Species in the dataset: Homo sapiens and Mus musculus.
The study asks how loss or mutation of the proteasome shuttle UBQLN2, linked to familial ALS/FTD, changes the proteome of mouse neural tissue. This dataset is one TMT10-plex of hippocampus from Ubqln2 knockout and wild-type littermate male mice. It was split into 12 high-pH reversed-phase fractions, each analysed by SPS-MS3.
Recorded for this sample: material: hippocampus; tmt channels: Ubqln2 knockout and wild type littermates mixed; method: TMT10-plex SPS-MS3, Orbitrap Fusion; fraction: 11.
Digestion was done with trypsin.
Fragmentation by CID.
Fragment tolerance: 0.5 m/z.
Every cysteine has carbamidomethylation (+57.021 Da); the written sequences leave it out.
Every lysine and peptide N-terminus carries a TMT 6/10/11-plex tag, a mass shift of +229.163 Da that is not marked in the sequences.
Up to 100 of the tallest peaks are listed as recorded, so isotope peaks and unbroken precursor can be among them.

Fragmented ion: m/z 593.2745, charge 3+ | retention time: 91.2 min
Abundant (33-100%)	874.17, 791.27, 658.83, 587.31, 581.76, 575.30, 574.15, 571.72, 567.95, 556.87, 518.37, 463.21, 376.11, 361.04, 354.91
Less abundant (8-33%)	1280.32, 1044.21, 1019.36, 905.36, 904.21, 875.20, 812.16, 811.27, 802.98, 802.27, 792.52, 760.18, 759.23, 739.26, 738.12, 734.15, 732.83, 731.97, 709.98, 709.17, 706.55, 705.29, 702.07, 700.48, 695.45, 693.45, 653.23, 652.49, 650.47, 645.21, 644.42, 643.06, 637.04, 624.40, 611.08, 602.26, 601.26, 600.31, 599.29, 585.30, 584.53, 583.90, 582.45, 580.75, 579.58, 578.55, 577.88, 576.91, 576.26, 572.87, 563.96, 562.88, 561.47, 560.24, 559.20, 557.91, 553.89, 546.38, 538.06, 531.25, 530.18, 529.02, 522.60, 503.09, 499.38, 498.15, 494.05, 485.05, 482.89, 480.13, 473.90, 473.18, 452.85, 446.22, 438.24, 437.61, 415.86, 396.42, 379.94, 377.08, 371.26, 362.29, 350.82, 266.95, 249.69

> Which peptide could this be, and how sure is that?
WSACGLDCTHWR, very high, 99%

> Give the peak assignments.
249.69	y3 2+
361.04	y2
437.61	y6 2+
452.85	b6 2+
480.13	y3-H2O
494.05	y7 2+
498.15	y3
503.09	b2
522.60	y8 2+
574.15	b3
587.31	precursor-H2O 3+
599.29	y4
709.17	b10 2+
734.15	b4
759.23	y5
760.18	y5 isotope
791.27	b5
802.27	b11 2+
874.17	y6
875.20	y6 isotope
1019.36	b7
1280.32	b9

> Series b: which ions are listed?
b2, b3, b4, b5, b6, b7, b9, b10 and b11.

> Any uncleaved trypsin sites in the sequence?
The peptide contains none.

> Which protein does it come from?
Netrin receptor UNC5A (UNC5A, Q6ZN44, Homo sapiens), residues 251 to 262; it is shared, with other genes numbering 1.

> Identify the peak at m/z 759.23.
Peak m/z 759.23 -> y5: the last 5 residues (CTHWR), charge 1+.